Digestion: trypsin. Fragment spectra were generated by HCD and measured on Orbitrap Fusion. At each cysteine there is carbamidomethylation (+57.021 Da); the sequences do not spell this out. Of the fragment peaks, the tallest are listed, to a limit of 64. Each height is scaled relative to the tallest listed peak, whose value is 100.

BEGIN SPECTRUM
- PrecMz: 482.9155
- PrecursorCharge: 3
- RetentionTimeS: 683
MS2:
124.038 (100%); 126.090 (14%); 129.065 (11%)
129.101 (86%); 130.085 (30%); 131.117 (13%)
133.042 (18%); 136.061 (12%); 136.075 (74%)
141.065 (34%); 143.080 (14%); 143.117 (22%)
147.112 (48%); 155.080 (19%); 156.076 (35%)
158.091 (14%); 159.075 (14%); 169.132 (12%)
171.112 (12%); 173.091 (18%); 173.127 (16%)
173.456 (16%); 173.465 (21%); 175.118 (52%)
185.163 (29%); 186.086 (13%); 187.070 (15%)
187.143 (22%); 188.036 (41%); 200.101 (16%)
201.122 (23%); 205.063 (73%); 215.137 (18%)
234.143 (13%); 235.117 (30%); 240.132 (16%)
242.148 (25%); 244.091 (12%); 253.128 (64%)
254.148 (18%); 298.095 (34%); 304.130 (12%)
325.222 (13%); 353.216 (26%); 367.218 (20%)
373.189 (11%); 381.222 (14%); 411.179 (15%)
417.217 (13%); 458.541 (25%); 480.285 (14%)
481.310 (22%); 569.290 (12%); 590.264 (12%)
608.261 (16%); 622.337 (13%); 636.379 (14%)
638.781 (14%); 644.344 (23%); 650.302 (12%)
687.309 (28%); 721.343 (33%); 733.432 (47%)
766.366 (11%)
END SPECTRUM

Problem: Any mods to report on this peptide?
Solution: Yes, specifically oxidation on M2.

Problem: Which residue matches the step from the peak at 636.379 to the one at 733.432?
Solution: Gap: 97.053 | Match: proline (P) | Residue mass: 97.053

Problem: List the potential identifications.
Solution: GM[Oxidation]VICHPGVVKPH (confidence 99%)

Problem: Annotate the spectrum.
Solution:
205.063  b(2)
253.128  y(2)
733.432  y(7)
156.076  y(1)
141.065  b(2)-CH4SO
235.117  y(2)-H2O
353.216  b(4)-CH4SO
367.218  y(7)^2+
133.042  imm. C(cam)
240.132  b(3)-CH4SO
480.285  y(4)
636.379  y(6)
381.222  y(3)
417.217  b(4)
650.302  b(6)-CH4SO
304.130  b(3)

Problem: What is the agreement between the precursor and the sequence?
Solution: Against the calculated m/z of 482.9163, the error is -1.7 ppm.

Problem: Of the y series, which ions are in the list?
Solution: y1, y2, y3, y4, y6 and y7.

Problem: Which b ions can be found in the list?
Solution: b2, b3 and b4.

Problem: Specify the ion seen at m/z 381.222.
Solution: Assignment for m/z 381.222: y(3), i.e. the last 3 residues (KPH), charge 1+.